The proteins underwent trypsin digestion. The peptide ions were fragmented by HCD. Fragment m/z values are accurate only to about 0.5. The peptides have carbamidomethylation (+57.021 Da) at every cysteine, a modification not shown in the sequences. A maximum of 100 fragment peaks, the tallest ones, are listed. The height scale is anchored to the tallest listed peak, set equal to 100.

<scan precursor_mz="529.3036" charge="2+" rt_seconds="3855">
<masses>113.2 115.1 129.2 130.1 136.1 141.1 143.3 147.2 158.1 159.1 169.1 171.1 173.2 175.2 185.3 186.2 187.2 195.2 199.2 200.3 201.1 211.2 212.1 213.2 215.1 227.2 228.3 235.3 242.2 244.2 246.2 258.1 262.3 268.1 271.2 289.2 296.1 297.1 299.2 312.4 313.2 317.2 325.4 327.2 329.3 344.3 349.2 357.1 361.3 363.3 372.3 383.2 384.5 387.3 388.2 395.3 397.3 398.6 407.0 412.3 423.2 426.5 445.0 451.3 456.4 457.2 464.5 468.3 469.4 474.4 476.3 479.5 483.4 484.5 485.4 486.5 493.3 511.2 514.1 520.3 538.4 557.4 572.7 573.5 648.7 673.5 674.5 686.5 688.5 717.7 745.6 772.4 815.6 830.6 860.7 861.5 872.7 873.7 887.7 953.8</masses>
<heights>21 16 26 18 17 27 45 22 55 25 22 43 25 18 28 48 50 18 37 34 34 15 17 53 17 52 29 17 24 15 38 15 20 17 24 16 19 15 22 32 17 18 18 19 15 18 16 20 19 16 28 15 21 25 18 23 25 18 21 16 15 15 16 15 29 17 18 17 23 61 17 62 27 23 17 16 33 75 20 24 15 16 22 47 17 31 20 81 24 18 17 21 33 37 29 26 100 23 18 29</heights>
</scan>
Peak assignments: 175.2 (y1) | 387.3 (y3) | 474.4 (y4) | 573.5 (y5) | 686.5 (y6) | 815.6 (y7) | 872.7 (y8) | 186.2 (b2) | 372.3 (b4) | 456.4 (y4-H2O) | 169.1 (b2-NH3) | 468.3 (b5-NH3) | 158.1 (a2) | 520.3 (prec-H2O²⁺) | 873.7 (y8 M+1)
Hits: {"NAGELVSVLR": 0.99}
PTMs: none; Mass error: -0.1 ppm; Intensity explained: 23%; From protein: Metalloprotease, putative (DR_0617, Q9RWP9); Precursor neutral mass: 1056.593 Da